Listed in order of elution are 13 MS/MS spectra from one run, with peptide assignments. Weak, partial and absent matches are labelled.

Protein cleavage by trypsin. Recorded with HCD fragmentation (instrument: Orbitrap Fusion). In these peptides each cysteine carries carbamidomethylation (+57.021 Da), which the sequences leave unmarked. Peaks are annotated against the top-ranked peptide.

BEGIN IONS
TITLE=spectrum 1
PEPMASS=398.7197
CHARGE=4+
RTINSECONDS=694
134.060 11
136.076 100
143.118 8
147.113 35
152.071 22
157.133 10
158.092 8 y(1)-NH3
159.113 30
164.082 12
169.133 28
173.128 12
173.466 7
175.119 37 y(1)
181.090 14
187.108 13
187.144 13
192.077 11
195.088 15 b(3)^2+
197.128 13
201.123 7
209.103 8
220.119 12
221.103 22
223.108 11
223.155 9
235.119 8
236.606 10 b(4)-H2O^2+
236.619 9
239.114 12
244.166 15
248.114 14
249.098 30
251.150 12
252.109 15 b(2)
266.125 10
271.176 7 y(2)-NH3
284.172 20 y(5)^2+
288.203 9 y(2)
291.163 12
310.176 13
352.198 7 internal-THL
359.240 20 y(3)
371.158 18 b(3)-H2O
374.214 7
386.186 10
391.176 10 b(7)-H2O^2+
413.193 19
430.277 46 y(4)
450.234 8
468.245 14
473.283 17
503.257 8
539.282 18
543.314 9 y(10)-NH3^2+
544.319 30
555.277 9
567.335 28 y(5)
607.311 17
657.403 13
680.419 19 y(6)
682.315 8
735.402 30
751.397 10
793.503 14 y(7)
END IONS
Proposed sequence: HNHTATHLLHAALR
Estimated confidence: 99%
Modifications: none

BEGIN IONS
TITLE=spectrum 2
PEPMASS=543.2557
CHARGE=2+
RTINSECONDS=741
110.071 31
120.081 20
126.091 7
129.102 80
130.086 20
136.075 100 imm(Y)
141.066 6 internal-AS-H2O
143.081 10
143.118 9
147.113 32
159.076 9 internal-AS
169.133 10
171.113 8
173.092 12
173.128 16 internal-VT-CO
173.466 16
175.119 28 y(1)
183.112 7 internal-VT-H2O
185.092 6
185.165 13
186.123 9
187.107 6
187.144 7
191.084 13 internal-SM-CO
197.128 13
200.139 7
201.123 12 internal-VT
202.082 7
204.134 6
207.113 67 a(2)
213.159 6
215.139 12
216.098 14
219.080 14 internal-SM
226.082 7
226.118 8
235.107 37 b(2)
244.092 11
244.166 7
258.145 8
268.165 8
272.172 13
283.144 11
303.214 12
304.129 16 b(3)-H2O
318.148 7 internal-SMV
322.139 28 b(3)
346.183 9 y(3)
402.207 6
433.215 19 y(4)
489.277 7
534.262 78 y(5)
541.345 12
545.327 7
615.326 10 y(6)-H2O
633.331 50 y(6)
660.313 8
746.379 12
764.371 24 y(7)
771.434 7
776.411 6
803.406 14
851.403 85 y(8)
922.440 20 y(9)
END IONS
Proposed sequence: YASMVTSGNR
Estimated confidence: 99%
Modifications: none

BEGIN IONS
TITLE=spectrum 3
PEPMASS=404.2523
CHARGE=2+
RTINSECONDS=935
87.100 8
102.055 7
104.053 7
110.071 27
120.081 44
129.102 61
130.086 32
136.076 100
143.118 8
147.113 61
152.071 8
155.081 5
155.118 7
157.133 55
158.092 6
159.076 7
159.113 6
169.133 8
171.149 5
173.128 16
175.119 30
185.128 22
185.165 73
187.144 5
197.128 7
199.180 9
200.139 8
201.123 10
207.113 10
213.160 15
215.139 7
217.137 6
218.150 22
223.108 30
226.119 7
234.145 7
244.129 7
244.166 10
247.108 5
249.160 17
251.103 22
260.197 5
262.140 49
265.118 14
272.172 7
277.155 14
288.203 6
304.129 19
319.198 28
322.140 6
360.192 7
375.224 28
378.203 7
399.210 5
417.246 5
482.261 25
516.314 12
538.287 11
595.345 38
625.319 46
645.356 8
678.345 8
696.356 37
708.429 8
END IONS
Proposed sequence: not identified

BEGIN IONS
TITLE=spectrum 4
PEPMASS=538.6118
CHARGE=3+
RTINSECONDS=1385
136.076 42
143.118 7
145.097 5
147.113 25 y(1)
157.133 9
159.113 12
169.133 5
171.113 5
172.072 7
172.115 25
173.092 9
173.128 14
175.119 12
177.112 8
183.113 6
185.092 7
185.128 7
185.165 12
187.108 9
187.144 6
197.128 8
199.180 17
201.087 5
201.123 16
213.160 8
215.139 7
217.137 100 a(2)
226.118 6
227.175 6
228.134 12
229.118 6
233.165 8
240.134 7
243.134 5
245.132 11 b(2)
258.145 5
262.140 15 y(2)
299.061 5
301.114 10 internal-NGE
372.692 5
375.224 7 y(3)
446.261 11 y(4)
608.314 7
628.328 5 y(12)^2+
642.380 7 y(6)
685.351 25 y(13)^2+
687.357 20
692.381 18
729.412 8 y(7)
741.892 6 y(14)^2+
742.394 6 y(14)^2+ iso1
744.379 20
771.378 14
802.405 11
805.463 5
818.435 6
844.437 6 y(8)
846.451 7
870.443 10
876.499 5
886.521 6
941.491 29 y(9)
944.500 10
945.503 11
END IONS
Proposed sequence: MINGEKPDSPVALDK
Estimated confidence: 99%
Modifications: none

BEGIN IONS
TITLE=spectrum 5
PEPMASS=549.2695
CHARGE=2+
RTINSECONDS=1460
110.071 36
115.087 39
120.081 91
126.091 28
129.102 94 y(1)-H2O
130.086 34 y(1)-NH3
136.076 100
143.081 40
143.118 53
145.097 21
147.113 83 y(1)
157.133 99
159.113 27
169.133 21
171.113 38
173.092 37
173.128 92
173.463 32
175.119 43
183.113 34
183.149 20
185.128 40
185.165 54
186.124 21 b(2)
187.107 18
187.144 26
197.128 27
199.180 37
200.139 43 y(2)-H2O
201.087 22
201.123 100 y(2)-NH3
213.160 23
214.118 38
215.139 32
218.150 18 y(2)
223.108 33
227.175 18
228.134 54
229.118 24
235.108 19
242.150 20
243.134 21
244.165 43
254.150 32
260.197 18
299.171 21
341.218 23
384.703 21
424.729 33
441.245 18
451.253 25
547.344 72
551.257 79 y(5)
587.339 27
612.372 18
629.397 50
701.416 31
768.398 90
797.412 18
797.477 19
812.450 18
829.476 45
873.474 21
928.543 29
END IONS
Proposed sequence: KGM(ox)TLDAM(ox)AK
Estimated confidence: 50%

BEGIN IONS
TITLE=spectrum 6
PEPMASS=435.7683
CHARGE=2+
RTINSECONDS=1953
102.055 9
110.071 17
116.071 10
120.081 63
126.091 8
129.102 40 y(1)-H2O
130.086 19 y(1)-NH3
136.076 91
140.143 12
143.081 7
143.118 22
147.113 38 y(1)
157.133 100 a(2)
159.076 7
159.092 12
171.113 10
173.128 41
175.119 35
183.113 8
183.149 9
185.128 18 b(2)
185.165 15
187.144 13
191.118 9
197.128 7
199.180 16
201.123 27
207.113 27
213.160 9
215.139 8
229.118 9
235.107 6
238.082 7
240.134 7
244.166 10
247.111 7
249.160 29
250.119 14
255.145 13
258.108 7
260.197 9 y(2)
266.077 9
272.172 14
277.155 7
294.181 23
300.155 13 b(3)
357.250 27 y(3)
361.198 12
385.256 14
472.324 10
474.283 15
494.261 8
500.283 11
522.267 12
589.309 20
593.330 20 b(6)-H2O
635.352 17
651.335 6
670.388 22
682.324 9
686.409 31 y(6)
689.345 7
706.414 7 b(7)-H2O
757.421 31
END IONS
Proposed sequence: LADITPLK
Estimated confidence: 55%
Alternative assignments: ALVTEPLK (5%)
The evidence is split between these peptides.

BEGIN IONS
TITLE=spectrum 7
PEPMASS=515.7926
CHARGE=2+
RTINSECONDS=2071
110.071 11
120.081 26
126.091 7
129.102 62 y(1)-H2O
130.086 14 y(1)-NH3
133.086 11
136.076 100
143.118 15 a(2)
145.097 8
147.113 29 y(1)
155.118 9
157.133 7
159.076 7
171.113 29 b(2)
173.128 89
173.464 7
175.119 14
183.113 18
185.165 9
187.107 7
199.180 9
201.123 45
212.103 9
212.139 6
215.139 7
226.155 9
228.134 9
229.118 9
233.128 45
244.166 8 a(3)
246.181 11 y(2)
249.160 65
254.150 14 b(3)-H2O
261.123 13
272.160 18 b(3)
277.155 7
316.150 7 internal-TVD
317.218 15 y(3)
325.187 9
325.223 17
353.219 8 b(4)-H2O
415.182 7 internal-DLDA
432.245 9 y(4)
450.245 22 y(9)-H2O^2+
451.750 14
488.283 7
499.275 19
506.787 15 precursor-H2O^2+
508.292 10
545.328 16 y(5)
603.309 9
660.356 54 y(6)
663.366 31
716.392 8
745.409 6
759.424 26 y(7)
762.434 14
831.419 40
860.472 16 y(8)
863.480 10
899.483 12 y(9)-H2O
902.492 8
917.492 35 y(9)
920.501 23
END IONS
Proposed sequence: LGTVDLDAVK
Estimated confidence: 99%
Modifications: none

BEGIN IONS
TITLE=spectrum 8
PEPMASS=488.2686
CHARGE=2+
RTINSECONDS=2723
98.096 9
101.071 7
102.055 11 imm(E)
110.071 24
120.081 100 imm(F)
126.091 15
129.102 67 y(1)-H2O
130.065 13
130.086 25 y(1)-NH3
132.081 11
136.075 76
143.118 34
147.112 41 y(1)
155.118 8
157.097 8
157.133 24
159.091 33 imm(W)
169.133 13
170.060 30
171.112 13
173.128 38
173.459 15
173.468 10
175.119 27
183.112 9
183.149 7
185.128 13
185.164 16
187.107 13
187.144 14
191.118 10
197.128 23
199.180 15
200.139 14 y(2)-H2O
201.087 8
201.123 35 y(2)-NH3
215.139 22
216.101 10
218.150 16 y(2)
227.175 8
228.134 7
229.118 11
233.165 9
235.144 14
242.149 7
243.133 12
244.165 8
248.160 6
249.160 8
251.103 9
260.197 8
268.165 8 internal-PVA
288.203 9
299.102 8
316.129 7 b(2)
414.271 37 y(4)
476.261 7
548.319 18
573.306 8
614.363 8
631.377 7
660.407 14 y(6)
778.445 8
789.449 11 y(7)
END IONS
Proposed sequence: WEFVPVAK
Estimated confidence: 85%
Modifications: none

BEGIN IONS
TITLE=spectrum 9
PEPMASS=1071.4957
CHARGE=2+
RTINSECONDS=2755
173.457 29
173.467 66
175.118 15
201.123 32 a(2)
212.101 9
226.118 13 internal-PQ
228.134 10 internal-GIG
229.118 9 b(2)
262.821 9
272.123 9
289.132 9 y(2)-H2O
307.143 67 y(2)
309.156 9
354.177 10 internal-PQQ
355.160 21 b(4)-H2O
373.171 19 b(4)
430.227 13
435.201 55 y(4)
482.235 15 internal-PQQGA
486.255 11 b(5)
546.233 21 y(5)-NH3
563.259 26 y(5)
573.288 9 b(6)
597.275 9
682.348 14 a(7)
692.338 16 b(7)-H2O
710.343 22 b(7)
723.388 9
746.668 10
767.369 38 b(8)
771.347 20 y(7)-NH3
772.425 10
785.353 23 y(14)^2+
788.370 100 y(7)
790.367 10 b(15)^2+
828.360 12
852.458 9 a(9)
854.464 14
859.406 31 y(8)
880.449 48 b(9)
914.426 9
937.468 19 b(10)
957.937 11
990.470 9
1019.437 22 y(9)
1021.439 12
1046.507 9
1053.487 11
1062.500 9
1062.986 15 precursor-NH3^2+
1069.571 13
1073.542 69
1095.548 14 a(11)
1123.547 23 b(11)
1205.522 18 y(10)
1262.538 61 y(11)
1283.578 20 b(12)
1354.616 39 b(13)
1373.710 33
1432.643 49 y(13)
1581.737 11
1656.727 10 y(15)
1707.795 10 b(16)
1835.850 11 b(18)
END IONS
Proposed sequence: DISGLSHGIGWCAPQQGACK
Estimated confidence: 99%
Modifications: only the fixed ones

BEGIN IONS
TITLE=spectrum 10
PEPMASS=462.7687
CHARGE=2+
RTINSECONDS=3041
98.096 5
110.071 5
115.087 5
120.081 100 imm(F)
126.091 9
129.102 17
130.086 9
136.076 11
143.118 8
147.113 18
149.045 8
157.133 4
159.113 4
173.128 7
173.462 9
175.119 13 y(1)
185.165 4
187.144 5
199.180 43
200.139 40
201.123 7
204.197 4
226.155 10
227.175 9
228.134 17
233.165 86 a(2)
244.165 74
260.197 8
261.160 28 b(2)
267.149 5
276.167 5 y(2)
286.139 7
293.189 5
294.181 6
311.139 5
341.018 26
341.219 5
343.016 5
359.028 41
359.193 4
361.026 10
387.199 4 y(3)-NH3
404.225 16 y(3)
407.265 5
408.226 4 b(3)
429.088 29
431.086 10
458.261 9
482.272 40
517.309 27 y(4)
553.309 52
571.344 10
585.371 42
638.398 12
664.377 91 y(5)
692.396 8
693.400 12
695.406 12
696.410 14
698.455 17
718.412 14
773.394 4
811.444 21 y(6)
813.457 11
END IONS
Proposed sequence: LFFLQTR
Estimated confidence: 90%
Modifications: none

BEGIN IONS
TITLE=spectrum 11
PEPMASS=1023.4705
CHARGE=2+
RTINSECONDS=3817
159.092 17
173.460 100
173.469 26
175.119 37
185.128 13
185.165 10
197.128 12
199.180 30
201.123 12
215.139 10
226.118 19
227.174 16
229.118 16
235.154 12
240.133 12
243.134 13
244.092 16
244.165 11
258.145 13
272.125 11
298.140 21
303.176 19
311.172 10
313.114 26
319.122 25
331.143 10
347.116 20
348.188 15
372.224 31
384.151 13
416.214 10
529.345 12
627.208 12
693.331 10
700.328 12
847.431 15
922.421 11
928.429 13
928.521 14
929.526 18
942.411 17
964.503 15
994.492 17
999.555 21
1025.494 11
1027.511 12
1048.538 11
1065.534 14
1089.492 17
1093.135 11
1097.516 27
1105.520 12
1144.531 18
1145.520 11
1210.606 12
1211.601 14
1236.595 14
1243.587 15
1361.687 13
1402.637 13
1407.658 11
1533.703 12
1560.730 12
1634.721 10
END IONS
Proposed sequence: unidentified

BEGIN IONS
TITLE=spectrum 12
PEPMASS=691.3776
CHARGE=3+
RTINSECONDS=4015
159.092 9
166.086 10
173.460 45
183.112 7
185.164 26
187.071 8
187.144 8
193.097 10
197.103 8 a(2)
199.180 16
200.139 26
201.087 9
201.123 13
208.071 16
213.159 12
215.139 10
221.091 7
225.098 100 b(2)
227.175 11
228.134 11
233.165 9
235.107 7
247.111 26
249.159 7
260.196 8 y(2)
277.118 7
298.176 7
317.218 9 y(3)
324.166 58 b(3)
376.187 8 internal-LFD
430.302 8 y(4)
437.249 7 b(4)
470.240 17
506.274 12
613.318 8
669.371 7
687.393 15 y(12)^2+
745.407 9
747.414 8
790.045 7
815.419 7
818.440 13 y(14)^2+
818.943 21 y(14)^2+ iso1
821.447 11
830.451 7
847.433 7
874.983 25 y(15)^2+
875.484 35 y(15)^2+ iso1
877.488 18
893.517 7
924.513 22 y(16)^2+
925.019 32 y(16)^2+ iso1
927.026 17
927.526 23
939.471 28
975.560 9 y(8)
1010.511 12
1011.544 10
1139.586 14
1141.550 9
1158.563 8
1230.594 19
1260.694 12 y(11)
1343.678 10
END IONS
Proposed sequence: SHVLFDLGEVYRPELGLK
Estimated confidence: 99%
Modifications: none

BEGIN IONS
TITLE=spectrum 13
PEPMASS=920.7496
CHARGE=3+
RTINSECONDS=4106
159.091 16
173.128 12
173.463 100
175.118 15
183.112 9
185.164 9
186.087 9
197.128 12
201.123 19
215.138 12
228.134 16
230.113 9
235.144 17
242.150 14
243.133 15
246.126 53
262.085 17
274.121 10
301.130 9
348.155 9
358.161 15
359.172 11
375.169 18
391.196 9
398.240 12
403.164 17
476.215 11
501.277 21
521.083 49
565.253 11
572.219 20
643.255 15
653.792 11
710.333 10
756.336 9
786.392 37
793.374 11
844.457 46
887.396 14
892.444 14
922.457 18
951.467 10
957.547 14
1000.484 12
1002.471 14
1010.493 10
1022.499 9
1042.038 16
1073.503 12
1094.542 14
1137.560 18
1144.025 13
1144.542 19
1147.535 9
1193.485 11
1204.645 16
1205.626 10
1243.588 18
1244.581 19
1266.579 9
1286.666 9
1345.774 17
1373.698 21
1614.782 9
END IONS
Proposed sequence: not identified